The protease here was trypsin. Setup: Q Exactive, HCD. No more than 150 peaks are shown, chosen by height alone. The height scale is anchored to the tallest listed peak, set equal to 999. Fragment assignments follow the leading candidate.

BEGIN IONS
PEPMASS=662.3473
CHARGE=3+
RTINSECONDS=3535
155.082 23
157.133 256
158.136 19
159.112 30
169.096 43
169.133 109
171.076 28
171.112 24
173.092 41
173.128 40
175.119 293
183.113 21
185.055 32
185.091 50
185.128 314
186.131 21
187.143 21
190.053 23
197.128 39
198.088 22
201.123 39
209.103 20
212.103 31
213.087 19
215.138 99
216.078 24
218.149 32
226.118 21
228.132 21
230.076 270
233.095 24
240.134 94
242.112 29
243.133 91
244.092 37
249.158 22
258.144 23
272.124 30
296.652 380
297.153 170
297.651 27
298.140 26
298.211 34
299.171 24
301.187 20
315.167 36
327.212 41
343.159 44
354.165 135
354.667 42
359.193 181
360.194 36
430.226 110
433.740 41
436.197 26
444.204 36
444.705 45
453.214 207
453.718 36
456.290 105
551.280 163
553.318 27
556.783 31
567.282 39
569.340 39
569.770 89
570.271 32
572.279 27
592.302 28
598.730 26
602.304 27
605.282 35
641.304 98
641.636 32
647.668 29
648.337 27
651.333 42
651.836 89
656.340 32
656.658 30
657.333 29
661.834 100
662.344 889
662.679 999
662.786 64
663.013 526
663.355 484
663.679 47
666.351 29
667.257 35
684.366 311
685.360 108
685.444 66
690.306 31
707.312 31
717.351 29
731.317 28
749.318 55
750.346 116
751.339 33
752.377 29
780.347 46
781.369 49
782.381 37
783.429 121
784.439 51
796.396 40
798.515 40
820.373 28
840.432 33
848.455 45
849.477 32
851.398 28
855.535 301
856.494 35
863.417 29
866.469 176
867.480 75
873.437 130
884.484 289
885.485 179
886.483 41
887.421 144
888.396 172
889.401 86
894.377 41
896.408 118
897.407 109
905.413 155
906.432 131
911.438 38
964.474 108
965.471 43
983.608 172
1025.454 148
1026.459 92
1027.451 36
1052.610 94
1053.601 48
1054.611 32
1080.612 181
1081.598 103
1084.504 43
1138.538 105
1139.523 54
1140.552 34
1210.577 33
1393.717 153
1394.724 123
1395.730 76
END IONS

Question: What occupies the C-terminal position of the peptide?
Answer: R (arginine).

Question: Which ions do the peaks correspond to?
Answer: 171.112 is b2, 175.119 is y1, 296.652 is y4 2+, 297.153 is y4 2+ M+1, 327.212 is b3, 354.165 is y5 2+, 354.667 is y5 2+ M+1, 433.740 is b8-H2O 2+, 444.204 is y7-H2O 2+, 444.705 is y7-NH3 2+, 453.214 is y7 2+, 453.718 is y7 2+ M+1, 551.280 is y9 2+, 569.340 is b5, 592.302 is y4, 651.333 is y11 2+, 656.340 is parent-H2O 3+, 656.658 is parent-NH3 3+, 662.344 is parent 3+, 662.679 is parent 3+ M+1, 663.013 is parent 3+ M+2, 666.351 is b6-H2O, 684.366 is b6, 690.306 is y5-NH3, 707.312 is y5, 731.317 is internal PTDC[Carbamidomethyl]TR, 783.429 is b7, 784.439 is b7 M+1, 866.469 is b8-H2O, 867.480 is b8-H2O M+1, 884.484 is b8, 885.485 is b8 M+1, 886.483 is b8 M+2, 887.421 is y7-H2O, 888.396 is y7-NH3, 889.401 is y7-NH3 M+1, 905.413 is y7, 1052.610 is a10, 1080.612 is b10, 1084.504 is y9-NH3, 1393.717 is b13, 1394.724 is b13 M+1, 1395.730 is b13 M+2

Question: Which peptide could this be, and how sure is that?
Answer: IGRIEDVTPVPTDC[Carbamidomethyl]TRR
Probability correct: 99%

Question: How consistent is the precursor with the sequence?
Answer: Error +2.0 ppm vs. calculated m/z 662.3459.

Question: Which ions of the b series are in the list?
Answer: b2, b3, b5, b6, b7, b8, b10 and b13.

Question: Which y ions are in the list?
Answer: y1, y4, y5, y7, y9 and y11.